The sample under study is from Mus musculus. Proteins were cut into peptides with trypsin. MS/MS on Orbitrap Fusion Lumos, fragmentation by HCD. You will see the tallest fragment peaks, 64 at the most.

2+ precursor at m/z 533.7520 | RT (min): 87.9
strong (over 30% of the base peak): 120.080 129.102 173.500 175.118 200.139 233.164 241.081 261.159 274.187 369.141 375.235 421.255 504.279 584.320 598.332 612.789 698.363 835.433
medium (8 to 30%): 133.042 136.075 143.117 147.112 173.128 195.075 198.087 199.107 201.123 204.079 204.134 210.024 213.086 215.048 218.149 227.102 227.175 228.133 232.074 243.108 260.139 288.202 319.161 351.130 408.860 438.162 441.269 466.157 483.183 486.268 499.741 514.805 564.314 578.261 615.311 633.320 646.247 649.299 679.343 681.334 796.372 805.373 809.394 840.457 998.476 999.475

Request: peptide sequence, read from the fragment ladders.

The 2+ precursor ion, m/z 533.7520, has neutral mass 1065.489 Da.

We read the y series from the C-terminus, starting from water plus a proton (19.018):
y1 175.118: +156.100 = R
y2 274.187: +99.069 = V
y3 421.255: +147.068 = F
y4 584.320: +163.065 = Y
y5 698.363: +114.043 = N
Remaining mass between the last y ion and MH+: 368.13 = unidentified residues

b ions in order from the N-terminus, measured from a proton (1.007):
b? 241.081: +240.074 = unidentified residues
b? 369.141: +128.060 = Q
b? 483.183: +114.042 = N
b? 646.247: +163.064 = Y
Whole peptide (MH+, less water) minus the last b ion: 402.24 = unidentified residues

Sequence with mass gaps: [240.074]QNYFVR.

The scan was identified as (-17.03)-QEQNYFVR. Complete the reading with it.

- (-17.03)-QE: calculated 240.075, observed 240.074
Peptide mass: 1065.488 Da (calculated).

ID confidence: high, 99%
Fragment assignments:
imm F: 120.08
imm Y: 136.08
y1: 175.12
a2: 213.09
b2: 241.08
y2: 274.19
b3-H2O: 351.13
b3: 369.14
y3: 421.26
b4-NH3: 466.16
b4: 483.18
y4: 584.32
b5: 646.25
y5-NH3: 681.33
y5: 698.36
y6-NH3: 809.39